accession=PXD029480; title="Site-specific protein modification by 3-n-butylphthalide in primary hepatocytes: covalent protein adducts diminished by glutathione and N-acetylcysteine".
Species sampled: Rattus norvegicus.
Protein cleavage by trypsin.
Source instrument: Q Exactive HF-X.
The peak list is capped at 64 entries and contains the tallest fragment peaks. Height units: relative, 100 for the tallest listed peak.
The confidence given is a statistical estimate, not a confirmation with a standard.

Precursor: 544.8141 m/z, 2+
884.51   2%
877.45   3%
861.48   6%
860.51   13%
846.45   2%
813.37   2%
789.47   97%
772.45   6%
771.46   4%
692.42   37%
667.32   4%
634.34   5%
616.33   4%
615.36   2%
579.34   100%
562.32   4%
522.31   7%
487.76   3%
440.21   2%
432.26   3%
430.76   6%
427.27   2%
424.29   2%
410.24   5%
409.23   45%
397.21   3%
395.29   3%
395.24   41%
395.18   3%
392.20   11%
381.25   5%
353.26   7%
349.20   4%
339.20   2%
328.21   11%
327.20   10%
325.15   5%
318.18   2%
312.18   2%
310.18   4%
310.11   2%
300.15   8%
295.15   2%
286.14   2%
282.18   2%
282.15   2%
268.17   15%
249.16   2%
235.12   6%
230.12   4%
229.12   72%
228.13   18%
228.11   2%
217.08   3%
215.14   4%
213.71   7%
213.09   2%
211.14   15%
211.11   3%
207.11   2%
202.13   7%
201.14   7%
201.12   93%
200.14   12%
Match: DLAPIGLPHR - 99%
Explained intensity: 74% | Backbone bonds with an ion: 7 of 9 | Observed mass: 1087.614 Da | Termini: one end was not made by the enzyme
Annotation:
m/z 201.12: a_2+
m/z 211.11: b_2-H2O+
m/z 229.12: b_2+
m/z 235.12: internal PH
m/z 282.15: b_3-H2O+
m/z 282.18: internal LAP
m/z 295.15: y_2-NH3+
m/z 300.15: b_3+
m/z 312.18: y_2+
m/z 339.20: internal APIG
m/z 381.25: internal PIGL
m/z 392.20: y_3-NH3+
m/z 395.24: y_7++
m/z 397.21: b_4+
m/z 409.23: y_3+
m/z 430.76: y_8++
m/z 522.31: y_4+
m/z 562.32: y_5-NH3+
m/z 579.34: y_5+
m/z 615.36: internal PIGLPH
m/z 692.42: y_6+
m/z 772.45: y_7-NH3+
m/z 789.47: y_7+
m/z 860.51: y_8+